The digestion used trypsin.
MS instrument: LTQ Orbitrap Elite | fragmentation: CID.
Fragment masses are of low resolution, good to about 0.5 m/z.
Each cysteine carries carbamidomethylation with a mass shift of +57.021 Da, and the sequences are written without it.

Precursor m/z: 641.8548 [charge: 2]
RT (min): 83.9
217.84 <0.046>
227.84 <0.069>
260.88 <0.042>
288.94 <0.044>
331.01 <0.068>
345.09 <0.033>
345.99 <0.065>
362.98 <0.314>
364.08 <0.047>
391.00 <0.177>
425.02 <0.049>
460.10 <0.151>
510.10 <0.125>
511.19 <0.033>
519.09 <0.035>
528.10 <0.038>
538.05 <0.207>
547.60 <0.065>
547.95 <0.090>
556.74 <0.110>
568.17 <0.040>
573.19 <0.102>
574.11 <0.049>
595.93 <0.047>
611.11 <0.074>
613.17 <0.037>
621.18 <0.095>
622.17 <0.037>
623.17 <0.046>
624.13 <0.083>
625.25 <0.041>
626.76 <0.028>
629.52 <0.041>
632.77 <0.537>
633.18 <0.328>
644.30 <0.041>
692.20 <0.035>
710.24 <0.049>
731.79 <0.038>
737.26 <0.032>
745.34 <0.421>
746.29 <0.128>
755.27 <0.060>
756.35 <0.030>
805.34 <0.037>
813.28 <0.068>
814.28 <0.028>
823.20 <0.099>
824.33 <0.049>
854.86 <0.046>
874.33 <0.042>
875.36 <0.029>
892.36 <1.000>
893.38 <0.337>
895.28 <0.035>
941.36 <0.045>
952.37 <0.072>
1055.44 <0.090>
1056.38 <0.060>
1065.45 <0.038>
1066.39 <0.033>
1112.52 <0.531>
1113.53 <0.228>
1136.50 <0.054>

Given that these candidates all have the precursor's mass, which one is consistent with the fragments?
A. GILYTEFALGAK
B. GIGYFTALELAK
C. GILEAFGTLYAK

Candidate B: GIGYFTALELAK. How many b and y ions does each candidate match? 9 for A, 20 for B and 6 for C.

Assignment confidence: confident, 99%
Labelled peaks:
892.36  y8
632.77  precursor-H2O++
1112.52  y10
745.34  y7
893.38  y8 M+1
362.98  a4
1113.53  y10 M+1
538.05  b5
391.00  b4
460.10  y4
746.29  y7 M+1
510.10  a5
556.74  y10++
573.19  y5
823.20  b8
621.18  b6-H2O
1055.44  y9
611.11  a6
952.37  b9
227.84  b3
331.01  y3
1056.38  y9 M+1
1136.50  b11
574.11  y5 M+1
824.33  b8 M+1
710.24  b7
217.84  y2
874.33  y8-H2O
644.30  y6
1065.45  b10
622.17  b6-H2O M+1
805.34  b8-H2O
692.20  b7-H2O